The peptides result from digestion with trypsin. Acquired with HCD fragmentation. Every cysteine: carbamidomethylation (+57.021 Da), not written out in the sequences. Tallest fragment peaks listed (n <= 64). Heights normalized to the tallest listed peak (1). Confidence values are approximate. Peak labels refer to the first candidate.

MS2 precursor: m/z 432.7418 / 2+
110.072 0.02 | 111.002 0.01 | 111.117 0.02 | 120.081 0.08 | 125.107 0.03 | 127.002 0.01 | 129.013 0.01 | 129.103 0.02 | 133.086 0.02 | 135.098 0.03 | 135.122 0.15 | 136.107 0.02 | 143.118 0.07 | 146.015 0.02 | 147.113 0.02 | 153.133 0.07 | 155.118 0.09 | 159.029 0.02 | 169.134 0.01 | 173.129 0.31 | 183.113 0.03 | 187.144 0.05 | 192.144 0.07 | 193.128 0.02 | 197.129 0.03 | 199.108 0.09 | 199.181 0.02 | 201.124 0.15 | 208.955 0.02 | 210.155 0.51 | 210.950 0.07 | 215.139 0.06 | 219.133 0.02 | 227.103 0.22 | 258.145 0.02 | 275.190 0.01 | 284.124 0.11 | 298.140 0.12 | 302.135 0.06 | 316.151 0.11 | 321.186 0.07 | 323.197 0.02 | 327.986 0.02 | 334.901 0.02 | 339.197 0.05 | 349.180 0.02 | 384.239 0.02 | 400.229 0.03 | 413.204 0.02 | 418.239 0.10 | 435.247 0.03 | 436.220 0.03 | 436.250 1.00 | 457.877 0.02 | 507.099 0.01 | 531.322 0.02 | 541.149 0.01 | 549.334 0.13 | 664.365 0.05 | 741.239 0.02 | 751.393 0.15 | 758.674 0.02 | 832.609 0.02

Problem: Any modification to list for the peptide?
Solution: Yes. Modification entry: a heavy SILAC label on K8.

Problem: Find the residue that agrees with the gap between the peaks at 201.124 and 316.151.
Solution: The two peaks differ by 115.027; this matches aspartate (D), residue mass 115.027.

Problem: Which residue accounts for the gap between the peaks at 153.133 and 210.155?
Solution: Gap of 57.022 observed, consistent with residue mass 57.021 for glycine (G).

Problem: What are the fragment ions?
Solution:
153.13: y1
210.16: y2
339.20: y3
436.25: y4
549.33: y5
664.37: y6
751.39: y7
201.12: b2
316.15: b3
135.12: y1-18
136.11: y1-17
192.14: y2-18
193.13: y2-17
321.19: y3-18
418.24: y4-18
531.32: y5-18
183.11: b2-18
298.14: b3-18
173.13: a2
199.11: internal-PE-28
227.10: internal-PE
284.12: internal-PEG
413.20: internal-SDIP

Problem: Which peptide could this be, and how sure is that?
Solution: LSDIPEGK(+6.02) 0.99

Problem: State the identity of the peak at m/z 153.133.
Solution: The peak at m/z 153.133 comes from y1, that is, the last residue (K), charge 1+.

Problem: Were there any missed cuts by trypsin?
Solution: Zero missed sites.

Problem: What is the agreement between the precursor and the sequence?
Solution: With a calculated m/z of 432.7421, the error comes to -0.6 ppm.